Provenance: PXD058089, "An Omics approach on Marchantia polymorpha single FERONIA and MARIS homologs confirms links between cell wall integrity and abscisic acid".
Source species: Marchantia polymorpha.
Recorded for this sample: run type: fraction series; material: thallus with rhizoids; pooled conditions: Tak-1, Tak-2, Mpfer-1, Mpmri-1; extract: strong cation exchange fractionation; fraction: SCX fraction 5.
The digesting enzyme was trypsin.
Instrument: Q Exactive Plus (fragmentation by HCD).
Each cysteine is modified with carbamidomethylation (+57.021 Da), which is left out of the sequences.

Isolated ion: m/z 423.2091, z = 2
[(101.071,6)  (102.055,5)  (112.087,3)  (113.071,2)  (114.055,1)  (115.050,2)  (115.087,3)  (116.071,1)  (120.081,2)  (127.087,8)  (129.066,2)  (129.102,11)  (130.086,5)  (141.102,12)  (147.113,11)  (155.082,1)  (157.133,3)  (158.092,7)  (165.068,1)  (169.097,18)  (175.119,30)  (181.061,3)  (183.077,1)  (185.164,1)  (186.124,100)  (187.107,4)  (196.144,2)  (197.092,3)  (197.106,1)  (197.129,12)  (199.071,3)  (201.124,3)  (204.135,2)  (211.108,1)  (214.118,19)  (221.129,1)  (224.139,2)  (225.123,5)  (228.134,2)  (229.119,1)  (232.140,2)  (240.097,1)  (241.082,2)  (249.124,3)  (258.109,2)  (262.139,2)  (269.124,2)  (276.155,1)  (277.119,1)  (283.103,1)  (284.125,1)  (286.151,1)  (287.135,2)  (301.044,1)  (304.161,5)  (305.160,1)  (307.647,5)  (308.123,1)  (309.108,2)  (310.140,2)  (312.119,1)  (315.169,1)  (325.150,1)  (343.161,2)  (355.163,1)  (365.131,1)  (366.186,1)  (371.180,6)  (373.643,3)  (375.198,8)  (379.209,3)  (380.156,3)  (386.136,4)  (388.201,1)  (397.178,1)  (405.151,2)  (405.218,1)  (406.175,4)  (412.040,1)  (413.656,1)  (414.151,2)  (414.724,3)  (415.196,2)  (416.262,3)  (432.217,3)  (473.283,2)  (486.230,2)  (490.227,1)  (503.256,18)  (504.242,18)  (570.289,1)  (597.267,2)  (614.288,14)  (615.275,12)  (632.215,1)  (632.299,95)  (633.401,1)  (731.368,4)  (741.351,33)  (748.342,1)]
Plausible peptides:
#1 NVEAQER - 75%
#2 NVQEAER - 20%
More than one sequence is compatible with the scan.
Measured neutral mass: 844.404 Da
Annotation under the best match: 101.071 immonium Q | 102.055 immonium E | 112.087 immonium R-17 | 158.092 y1-17 | 175.119 y1 | 186.124 a2 | 197.092 b2-17 | 201.124 int(VE-28) | 211.108 int(VE-18) | 214.118 b2 | 229.119 int(VE) | 240.097 int(QE-18) | 258.109 int(QE) | 286.151 y2-18 | 287.135 y2-17 | 304.161 y2 | 307.647 y5-18^2+ | 315.169 a3 | 325.150 b3-18 | 343.161 b3 | 366.186 y6^2+ | 415.196 y3-17 | 432.217 y3 | 486.230 y4-17 | 503.256 y4 | 614.288 y5-18 | 615.275 y5-17 | 632.299 y5 | 731.368 y6